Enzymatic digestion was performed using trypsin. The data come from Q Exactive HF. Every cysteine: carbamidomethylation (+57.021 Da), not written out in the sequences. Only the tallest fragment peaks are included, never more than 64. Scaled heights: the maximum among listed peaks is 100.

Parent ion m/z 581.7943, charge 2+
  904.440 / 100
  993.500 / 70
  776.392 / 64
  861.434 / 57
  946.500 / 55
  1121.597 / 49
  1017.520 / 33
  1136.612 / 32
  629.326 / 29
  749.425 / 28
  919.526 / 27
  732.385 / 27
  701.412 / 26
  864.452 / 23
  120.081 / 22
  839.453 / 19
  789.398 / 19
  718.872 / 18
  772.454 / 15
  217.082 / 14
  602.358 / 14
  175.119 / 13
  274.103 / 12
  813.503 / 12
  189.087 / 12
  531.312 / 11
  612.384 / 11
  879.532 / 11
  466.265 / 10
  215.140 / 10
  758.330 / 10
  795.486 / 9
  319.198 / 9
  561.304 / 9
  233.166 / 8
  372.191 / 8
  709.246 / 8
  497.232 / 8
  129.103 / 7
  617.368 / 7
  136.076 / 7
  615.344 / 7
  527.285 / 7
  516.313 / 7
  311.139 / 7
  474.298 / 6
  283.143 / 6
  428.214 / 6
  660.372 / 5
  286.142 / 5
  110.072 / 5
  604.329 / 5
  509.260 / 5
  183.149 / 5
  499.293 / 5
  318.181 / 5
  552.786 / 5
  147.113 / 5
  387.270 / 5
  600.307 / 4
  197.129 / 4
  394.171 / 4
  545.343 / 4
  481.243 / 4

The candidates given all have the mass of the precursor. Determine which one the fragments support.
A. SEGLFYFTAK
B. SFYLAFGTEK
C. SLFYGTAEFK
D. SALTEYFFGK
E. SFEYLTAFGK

Option A: SEGLFYFTAK. Series b and y, matched ions: 8 for A, 1 for B, 1 for C, 1 for D and 1 for E.

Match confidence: near certain
Assigned peaks: y1 147.113; y3 319.198; y4 466.265; y5 629.326; y6 776.392; y8 946.500; b2 217.082; b3 274.103; y1-H2O 129.103; a2 189.087; internal-GLF 318.181; internal-GLFY 481.243; imm F 120.081; imm Y 136.076
Likely interfering peptide: AGAEVVVASVEDTEIVR/3 at m/z 581.98, with y1 175.119; y3 387.270; b5 428.214; y4 516.313; b6 527.285; y6 732.385; y7 861.434